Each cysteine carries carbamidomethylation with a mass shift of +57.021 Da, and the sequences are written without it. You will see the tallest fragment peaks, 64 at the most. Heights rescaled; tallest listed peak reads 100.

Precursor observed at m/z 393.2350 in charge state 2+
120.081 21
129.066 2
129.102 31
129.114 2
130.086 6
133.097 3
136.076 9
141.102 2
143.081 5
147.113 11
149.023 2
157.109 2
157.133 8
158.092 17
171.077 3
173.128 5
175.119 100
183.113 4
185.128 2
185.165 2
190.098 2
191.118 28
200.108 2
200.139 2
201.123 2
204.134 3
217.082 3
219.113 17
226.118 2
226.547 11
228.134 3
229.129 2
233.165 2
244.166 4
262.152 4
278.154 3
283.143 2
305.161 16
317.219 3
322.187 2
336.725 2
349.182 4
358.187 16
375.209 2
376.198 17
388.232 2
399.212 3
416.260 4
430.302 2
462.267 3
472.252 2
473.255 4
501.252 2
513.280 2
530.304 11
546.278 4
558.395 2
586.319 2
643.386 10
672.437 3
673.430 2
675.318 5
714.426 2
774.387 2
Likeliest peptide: AALNLQR (confidence 98%)
Formula: C33H60N12O10
Calculated mass: 784.4555 Da
Backbone bonds with an ion: 5 of 6
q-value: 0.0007
From protein: 6-phosphofructokinase (Ferpe_1765, H9UE75)
Position in protein: 107-113
Taxon: Fervidobacterium pennivorans
Measured neutral mass: 784.455 Da
Order not fixed by the main ion series: L5-Q6
Matched peaks: 175.119 [y1] | 416.260 [y3] | 530.304 [y4] | 643.386 [y5] | 714.426 [y6] | 143.081 [b2] | 157.109 [y1-18] | 158.092 [y1-17] | 513.280 [y4-17] | 129.114 [immonium R]

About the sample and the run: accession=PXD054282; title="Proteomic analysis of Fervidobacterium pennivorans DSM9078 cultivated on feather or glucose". This sample is of Fervidobacterium pennivorans DSM 9078 origin. Conditions of this sample: strain: DSM 9078; genome: CP003260. Digest: trypsin. The peptides were measured on Orbitrap Exploris 480.